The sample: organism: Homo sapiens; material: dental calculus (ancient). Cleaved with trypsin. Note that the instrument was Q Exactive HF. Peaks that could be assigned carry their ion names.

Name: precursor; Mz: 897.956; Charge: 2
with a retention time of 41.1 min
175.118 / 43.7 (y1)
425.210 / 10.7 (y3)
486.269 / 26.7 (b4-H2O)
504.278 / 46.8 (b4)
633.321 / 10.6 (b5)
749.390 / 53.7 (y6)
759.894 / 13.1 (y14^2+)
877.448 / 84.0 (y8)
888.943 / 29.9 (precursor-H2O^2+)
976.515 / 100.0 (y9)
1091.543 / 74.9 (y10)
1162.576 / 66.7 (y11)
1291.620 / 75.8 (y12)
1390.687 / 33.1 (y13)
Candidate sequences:
* EFKVEAN(deam)VGAPQVSYR: 0.99
Mods: deamidation on N7
Chemical formula: C80H123N21O26
Monoisotopic mass: 1793.8948 Da
Explained intensity: 100%
Stretches of unproven order: E1-F2, G9-A10, P11-V13, S14-Y15